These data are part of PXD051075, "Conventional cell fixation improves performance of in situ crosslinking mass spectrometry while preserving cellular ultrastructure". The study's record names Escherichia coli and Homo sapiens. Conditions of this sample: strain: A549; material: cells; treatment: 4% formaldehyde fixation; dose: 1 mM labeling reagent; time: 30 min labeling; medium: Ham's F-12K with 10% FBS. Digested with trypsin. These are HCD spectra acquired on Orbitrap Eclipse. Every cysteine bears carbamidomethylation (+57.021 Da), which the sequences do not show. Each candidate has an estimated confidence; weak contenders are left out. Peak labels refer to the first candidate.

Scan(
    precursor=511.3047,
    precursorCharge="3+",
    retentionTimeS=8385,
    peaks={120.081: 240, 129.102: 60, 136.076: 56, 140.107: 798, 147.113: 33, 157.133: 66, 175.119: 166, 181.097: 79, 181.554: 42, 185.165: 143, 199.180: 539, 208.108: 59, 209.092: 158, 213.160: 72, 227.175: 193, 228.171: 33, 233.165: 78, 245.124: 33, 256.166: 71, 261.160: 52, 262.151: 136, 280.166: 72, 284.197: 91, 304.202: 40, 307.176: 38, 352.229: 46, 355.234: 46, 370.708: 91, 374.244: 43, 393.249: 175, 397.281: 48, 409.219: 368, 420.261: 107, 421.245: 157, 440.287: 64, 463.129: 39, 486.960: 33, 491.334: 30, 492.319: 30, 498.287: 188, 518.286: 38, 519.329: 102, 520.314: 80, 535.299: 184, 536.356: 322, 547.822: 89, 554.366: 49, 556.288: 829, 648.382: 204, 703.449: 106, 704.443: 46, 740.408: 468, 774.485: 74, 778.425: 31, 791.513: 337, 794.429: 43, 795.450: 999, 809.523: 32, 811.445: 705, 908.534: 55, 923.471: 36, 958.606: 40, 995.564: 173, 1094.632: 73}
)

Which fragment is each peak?
y1	175.119
y2	262.151
y3	409.219
y4	556.288
y5	740.408
y5++	370.708
y6	811.445
y7	995.564
y7++	498.287
y8	1094.632
y8++	547.822
y2-NH3	245.124
b2-H2O	208.108
b2-NH3	209.092
b3-H2O	307.176
b4-H2O	420.261
b4-NH3	421.245
b5-H2O	519.329
b5-NH3	520.314
b6-H2O	703.449
b6-H2O++	352.229
b7-H2O	774.485
b8-H2O	958.606
int. VI-CO	185.165
int. VI	213.160
int. K[Propionyl]A-CO	228.171
int. K[Propionyl]A	256.166
int. VK[Propionyl]	284.197
int. VK[Propionyl]A	355.234
int. IVK[Propionyl]	397.281
int. K[Propionyl]AK[Propionyl]	440.287
Imm-F	120.081

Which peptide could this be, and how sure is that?
QPVIVK[Propionyl]AK[Propionyl]FFSR
Probability: 90%

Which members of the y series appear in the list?
y1, y2, y3, y4, y5, y6, y7 and y8.

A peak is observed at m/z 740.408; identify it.
m/z 740.408 is y5: the last 5 residues (KFFSR), charge 1+.

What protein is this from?
Large ribosomal subunit protein uL15 (RPL27A, P46776, Homo sapiens), residues 120 to 131.